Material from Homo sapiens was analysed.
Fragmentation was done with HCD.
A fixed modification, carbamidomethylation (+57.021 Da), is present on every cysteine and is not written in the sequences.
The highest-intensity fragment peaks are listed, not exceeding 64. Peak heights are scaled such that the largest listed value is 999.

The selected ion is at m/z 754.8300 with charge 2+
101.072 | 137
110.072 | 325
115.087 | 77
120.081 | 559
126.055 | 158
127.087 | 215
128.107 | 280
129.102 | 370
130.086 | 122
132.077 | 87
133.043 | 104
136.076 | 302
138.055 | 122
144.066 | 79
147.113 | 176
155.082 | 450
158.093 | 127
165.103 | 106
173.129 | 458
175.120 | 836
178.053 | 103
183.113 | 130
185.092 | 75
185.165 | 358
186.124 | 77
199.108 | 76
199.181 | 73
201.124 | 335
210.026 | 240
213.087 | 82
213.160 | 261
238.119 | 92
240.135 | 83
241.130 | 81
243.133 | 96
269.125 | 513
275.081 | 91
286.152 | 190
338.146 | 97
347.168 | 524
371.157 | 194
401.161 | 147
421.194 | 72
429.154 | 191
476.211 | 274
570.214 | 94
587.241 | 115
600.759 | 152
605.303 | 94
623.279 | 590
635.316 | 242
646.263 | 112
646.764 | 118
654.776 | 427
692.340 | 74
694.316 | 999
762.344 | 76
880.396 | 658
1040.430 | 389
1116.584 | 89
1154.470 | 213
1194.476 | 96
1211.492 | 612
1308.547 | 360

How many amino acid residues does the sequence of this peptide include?
13 amino acid residues.

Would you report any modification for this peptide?
No, none.

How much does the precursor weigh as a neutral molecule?
Take the m/z, subtract 1.00728, multiply what remains by 2, and you get 1507.645 Da.

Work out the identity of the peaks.
120.081 (imm(F)), 127.087 (internal-PG-CO), 133.043 (imm(C(cam))), 155.082 (internal-PG), 158.093 (y1-NH3), 173.129 (a2), 175.120 (y1), 183.113 (b2-H2O), 199.108 (internal-TP), 201.124 (b2), 269.125 (internal-PGN), 275.081 (internal-NC), 347.168 (y3), 429.154 (internal-PGNC), 476.211 (y4), 623.279 (y5), 646.263 (y11-NH3²⁺), 646.764 (y11-NH3²⁺ 13C), 654.776 (y11²⁺), 694.316 (y6), 880.396 (y7), 1040.430 (y8), 1154.470 (y9), 1194.476 (y10-NH3), 1211.492 (y10), 1308.547 (y11)

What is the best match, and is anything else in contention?
1. VTPGNCWAFEGDR	high

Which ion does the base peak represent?
You are looking at y6 at m/z 694.316, which corresponds to the last 6 residues (AFEGDR), charge 1+.

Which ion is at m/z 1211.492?
m/z: 1211.492 | Ion: y10 | Description: the last 10 residues (GNCWAFEGDR), charge 1+

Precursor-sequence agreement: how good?
Using the theoretical m/z of 754.8330, one obtains an error of -4.0 ppm.

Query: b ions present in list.
b2.